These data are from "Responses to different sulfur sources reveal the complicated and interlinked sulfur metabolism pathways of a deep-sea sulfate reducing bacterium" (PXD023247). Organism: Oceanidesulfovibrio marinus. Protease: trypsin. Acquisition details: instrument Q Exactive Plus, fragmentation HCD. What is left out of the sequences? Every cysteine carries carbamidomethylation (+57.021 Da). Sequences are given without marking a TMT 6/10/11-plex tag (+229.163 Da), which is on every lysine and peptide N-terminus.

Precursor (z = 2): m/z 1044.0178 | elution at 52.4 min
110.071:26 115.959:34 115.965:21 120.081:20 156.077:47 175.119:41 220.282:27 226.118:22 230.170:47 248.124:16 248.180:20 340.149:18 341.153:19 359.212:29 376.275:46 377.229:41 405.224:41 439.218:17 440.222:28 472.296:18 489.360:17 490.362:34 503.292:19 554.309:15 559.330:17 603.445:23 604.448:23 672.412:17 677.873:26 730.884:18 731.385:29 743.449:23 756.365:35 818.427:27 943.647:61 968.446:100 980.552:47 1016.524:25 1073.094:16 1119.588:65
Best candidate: ELSLAFNDPDFTGFER
How sure: 99%
Modified residues: only the fixed ones
Mass error: +0.0 ppm
Share of listed intensity explained: 34%
Cleavages seen: 8 of 15
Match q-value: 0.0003
Observed mass: 2086.021 Da
Ions assigned:
110.071 26 ?
115.959 34 ?
115.965 21 ?
120.081 20 F immonium
156.077 47 ?
175.119 41 y1
220.282 27 ?
226.118 22 ?
230.170 47 intact tag
248.124 16 ?
248.180 20 ?
340.149 18 ?
341.153 19 ?
359.212 29 b1
376.275 46 ?
377.229 41 ?
405.224 41 ?
439.218 17 ?
440.222 28 ?
472.296 18 b2
489.360 17 ?
490.362 34 ?
503.292 19 ?
554.309 15 ?
559.330 17 b3
603.445 23 ?
604.448 23 ?
672.412 17 b4
677.873 26 ?
730.884 18 ?
731.385 29 ?
743.449 23 b5
756.365 35 y6
818.427 27 ?
943.647 61 ?
968.446 100 y8
980.552 47 ?
1016.524 25 ?
1073.094 16 ?
1119.588 65 b8